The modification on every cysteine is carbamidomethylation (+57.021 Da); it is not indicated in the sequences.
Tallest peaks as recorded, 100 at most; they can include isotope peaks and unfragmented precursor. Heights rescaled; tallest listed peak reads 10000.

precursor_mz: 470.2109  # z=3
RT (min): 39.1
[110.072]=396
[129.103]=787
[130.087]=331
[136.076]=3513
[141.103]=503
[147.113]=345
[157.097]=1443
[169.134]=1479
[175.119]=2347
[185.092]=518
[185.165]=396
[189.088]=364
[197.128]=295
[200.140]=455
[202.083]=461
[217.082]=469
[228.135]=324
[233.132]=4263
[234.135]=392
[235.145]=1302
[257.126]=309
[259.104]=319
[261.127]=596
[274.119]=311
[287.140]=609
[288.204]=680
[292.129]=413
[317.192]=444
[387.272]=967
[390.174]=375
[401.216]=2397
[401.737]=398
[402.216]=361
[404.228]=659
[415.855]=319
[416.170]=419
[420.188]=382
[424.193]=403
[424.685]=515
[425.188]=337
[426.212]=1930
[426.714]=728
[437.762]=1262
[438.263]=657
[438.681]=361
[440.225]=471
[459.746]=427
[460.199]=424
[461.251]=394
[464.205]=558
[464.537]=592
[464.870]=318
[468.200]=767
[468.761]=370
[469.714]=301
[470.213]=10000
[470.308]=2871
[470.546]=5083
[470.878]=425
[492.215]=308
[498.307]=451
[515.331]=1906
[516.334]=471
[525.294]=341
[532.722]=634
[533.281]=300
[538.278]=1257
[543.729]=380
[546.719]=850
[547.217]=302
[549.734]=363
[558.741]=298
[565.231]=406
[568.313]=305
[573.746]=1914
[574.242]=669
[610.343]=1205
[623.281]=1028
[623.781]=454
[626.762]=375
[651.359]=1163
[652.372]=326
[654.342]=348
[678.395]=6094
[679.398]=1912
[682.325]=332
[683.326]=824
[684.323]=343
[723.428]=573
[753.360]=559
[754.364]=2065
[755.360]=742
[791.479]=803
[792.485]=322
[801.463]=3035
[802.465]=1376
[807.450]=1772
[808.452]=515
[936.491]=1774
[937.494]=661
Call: no reliable match

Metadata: Organism: Moorella thermoacetica ATCC 39073. Experimental condition: strain: ATCC 39073. Protein cleavage by trypsin. Instrument: Orbitrap Fusion Lumos (fragmentation by HCD).